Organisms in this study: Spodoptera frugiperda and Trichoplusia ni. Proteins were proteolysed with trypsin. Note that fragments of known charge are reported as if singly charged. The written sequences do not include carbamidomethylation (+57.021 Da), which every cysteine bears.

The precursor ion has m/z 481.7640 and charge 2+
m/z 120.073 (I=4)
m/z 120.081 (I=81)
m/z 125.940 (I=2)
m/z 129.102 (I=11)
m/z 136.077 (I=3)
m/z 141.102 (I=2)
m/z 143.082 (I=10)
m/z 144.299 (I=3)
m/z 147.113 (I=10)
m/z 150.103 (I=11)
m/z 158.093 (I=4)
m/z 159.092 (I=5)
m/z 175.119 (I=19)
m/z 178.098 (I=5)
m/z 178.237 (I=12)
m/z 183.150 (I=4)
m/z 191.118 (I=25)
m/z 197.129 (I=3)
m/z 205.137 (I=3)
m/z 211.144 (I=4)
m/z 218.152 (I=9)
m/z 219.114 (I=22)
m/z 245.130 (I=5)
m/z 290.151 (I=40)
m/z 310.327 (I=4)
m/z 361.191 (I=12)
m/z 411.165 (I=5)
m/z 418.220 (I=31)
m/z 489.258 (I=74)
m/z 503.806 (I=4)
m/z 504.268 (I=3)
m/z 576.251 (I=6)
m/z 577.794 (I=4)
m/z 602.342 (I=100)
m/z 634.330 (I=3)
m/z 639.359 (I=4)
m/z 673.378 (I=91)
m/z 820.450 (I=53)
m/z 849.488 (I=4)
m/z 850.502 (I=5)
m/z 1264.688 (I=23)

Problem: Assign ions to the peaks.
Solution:
y1: 175.119
y3: 418.220
y4: 489.258
y4++: 245.130
y5: 602.342
y6: 673.378
y7: 820.450
b2: 143.082
b3: 290.151
b4: 361.191
y1-NH3: 158.093
internal AF-CO: 191.118
internal AF: 219.114
F immonium: 120.081
W immonium: 159.092

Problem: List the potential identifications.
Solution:
- AAFALAGWR - 99%